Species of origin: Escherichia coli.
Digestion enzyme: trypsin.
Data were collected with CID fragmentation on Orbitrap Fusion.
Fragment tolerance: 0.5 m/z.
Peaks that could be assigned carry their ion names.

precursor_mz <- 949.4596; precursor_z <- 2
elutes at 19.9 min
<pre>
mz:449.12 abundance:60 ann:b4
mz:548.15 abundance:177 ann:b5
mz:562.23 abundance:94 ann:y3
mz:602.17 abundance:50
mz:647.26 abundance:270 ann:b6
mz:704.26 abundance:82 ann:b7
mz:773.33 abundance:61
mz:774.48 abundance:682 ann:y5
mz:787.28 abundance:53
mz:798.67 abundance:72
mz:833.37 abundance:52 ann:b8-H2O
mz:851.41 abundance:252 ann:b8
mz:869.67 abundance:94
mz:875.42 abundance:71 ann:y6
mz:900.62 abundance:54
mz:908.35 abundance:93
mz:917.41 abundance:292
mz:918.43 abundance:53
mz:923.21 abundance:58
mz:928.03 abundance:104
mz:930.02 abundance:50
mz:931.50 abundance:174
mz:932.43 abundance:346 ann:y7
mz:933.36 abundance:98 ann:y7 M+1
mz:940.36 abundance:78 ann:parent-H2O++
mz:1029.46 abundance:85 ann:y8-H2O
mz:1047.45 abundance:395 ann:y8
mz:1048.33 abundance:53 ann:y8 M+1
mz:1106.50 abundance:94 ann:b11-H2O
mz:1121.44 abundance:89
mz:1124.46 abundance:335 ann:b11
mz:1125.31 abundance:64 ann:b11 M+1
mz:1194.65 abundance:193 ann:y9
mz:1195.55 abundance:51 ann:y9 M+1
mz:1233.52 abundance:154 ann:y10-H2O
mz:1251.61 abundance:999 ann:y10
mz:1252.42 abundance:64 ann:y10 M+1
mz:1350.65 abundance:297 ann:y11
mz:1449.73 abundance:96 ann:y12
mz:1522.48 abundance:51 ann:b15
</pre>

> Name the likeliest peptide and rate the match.
SDVM[+15.9949]VVGFDGTPDGEK[+229.1629] [99%]

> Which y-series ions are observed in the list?
y3, y5, y6, y7, y8, y9, y10, y11 and y12.